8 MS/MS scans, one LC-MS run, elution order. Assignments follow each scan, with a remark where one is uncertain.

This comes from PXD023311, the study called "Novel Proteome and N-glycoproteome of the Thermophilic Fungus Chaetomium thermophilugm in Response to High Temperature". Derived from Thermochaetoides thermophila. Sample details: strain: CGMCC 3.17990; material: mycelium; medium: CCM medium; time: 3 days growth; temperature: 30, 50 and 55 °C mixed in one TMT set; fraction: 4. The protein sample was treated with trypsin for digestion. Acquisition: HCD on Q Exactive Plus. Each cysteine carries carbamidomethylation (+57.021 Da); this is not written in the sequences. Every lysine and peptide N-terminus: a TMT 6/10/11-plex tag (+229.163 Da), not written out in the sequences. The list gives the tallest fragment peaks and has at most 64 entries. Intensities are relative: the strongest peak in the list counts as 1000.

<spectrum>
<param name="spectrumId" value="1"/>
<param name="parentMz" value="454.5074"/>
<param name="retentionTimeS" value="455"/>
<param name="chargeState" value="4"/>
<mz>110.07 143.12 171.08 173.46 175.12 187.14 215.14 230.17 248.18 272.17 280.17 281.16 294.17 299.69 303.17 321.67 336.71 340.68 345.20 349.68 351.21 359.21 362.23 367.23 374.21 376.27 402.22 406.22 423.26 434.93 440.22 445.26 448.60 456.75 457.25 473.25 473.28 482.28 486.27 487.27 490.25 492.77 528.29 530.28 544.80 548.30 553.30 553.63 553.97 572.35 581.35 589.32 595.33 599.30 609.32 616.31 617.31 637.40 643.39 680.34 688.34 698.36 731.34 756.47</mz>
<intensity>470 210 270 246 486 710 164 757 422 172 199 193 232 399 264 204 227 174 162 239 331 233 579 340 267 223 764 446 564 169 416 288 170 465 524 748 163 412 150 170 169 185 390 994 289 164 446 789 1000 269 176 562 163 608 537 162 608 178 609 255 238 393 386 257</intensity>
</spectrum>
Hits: {"EQEDKEVARPR": "very likely"}
Chemical formula: C71[13C]8H133N21[15N]2O25 | Calculated mass: 1814.0052 Da | Source protein: Transcription elongation factor Spt6 (CTHT_0051100, G0SDA7) | Protein's organism: Chaetomium thermophilum | Stretches of unproven order: V7-R9
Labelled peaks: y1 (175.12), tag ion (230.17), y2 (272.17), y5^2 (299.69), b1 (359.21), y7^3 (362.23), y4-NH3 (482.28), y10^3 (486.27), b2 (487.27), b5^2 (544.80), y5-NH3 (581.35), b6^2 (609.32), b3 (616.31), b4 (731.34)

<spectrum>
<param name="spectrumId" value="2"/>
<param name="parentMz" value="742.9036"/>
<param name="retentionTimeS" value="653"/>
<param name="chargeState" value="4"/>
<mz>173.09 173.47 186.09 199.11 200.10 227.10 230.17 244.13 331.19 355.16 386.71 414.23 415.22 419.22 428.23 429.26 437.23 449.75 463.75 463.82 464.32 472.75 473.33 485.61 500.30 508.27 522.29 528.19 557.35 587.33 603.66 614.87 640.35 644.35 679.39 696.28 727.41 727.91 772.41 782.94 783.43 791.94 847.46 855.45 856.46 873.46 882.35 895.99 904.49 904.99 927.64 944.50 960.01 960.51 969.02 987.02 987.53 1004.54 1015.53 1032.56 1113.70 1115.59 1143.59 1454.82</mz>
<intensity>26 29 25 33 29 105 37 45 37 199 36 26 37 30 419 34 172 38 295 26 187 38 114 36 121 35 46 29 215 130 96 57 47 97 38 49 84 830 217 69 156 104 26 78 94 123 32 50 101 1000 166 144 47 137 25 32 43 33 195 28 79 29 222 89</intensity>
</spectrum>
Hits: unknown

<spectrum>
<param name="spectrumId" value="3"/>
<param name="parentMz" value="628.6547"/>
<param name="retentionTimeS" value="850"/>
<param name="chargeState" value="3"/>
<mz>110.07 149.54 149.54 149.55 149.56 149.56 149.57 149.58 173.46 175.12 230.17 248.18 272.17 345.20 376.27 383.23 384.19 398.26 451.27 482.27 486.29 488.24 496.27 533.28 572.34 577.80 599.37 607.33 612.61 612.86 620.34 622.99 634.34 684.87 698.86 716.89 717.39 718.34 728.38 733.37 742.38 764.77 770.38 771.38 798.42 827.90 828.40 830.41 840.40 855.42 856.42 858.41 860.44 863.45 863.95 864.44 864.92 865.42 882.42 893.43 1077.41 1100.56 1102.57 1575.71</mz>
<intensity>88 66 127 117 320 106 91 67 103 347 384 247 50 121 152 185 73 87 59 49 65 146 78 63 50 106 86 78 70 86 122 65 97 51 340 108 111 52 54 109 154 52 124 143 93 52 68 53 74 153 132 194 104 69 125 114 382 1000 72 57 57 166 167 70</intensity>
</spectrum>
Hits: {"DCKEYLESPER": "likely"}
Labelled peaks: y1 (175.12), tag ion (230.17), b1 (345.20), y3-NH3 (384.19), y4 (488.24), b4^2 (496.27), b5^2 (577.80), precursor-NH3^3 (622.99), b6^2 (634.34), b7^2 (698.86), b8-H2O^2 (733.37), b8^2 (742.38), y10^2 (770.38), b10^2 (855.42), y7 (893.43)

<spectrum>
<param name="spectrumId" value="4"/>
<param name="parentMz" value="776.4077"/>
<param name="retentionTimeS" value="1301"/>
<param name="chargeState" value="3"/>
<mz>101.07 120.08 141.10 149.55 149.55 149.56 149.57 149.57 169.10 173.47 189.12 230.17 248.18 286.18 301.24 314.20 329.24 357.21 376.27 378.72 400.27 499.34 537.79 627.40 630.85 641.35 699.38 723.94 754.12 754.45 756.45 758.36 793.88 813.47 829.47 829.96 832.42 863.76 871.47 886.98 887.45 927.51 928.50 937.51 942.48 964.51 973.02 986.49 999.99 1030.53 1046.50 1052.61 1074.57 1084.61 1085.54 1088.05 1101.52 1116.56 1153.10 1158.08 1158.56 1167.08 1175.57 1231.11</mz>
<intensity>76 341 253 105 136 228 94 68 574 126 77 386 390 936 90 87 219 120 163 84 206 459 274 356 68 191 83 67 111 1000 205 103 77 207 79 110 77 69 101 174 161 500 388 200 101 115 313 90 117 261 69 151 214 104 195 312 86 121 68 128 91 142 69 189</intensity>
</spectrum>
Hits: {"VDSTAEVDEVYRETQK": "likely"}
Labelled peaks: immonium Q (101.07), tag ion (230.17), a1 (301.24), b1 (329.24), y1 (376.27), y8^2 (641.35), b6 (832.42), y14^2 (942.48), y15^2 (999.99), b9 (1175.57)

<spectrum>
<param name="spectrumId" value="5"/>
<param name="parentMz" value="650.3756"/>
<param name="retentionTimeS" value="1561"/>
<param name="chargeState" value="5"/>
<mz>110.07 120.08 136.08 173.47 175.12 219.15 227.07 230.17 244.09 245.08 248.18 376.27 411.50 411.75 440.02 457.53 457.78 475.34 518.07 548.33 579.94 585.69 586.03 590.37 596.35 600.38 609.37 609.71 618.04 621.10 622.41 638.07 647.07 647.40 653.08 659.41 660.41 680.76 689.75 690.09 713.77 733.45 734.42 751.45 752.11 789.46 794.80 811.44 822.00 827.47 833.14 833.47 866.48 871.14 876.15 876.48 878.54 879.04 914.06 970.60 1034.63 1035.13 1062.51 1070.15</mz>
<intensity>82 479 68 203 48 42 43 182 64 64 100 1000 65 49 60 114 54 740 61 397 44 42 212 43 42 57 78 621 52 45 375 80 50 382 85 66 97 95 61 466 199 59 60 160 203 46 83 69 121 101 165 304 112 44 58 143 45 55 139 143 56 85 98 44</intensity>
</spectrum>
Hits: {"KGELHKFDLALQANEDEFVK": "very likely"}
Chemical formula: C137[13C]16H243N31[15N]4O41 | Calculated mass: 3246.8424 Da | Source protein: Protein CSN12 homolog (CTHT_0056910, G0SCE3) | Protein's organism: Chaetomium thermophilum | Stretches of unproven order: K1-D8, N14-E15
Labelled peaks: immonium H (110.07), immonium F (120.08), int ED-H2O (227.07), tag ion (230.17), int NE (244.09), int ED (245.08), y1 (376.27), y2 (475.34), b8^3 (548.33), b9^3 (586.03), b10^3 (609.71), y3 (622.41), b11^3 (647.40), b12^3 (690.09), b13^3 (713.77), y4-H2O (733.45), y4-NH3 (734.42), y4 (751.45), b15^3 (794.80), b8^2 (822.00), b16^3 (833.14), b16^3 isotope (833.47), y5 (866.48), b17^3 (876.15), b17^3 isotope (876.48), b9^2 (878.54), b9^2 isotope (879.04), b10^2 (914.06), b11^2 (970.60), b12^2 (1034.63), b12^2 isotope (1035.13), b13^2 (1070.15)

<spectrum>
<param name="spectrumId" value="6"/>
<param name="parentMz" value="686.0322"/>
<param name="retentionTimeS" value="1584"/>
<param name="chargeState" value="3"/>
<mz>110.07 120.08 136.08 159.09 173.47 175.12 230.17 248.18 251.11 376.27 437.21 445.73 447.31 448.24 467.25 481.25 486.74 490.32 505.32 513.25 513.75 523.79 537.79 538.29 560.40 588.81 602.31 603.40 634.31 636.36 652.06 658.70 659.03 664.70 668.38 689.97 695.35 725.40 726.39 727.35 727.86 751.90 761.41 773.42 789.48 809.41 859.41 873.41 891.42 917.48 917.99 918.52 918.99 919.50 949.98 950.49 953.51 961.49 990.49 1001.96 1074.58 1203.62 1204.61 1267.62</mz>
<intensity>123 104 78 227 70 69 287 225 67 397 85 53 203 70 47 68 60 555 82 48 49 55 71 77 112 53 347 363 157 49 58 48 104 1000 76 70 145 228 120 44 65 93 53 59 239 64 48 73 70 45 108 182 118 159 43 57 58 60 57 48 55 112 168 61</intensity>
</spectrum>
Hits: {"M[+15.9949]RYEEAIEWLNK": "likely"}
Labelled peaks: immonium Y (136.08), immonium W (159.09), tag ion (230.17), y1 (376.27), y2 (490.32), b6^2 (513.25), b6^2 isotope (513.75), y3 (603.40), b8^2 (634.31), precursor-CH4SO^3 (664.70), b9^2 (727.35), b9^2 isotope (727.86), y4 (789.48), y5 (918.52), b6-CH4SO (961.49), b7-CH4SO (1074.58), b8-CH4SO (1203.62), b8 (1267.62)

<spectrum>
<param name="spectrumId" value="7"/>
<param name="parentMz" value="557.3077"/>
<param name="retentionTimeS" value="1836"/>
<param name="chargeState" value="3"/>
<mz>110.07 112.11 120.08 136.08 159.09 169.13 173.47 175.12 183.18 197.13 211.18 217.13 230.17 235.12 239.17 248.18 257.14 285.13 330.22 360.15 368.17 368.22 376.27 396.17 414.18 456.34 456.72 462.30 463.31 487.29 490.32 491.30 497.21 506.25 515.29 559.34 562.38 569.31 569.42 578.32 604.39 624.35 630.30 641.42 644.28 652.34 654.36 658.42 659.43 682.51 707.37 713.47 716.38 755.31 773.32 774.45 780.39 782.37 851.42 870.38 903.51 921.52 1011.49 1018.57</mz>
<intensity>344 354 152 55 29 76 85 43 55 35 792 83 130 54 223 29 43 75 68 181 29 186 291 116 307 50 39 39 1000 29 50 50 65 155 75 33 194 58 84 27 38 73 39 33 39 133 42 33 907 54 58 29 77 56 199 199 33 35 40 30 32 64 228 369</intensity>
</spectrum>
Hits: unknown

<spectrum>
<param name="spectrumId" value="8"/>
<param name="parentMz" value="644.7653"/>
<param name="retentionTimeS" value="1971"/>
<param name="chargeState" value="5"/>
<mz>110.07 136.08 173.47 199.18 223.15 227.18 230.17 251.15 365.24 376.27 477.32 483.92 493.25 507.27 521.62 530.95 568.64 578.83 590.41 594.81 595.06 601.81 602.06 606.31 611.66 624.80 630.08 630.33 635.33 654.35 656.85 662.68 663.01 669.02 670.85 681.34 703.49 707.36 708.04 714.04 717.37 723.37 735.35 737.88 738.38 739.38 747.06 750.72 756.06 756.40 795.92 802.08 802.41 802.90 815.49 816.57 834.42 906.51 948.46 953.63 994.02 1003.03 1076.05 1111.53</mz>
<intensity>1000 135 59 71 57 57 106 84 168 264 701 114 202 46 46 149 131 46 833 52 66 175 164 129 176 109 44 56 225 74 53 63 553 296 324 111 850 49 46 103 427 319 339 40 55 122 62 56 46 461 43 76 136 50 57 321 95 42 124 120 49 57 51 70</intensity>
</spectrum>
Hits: no confident match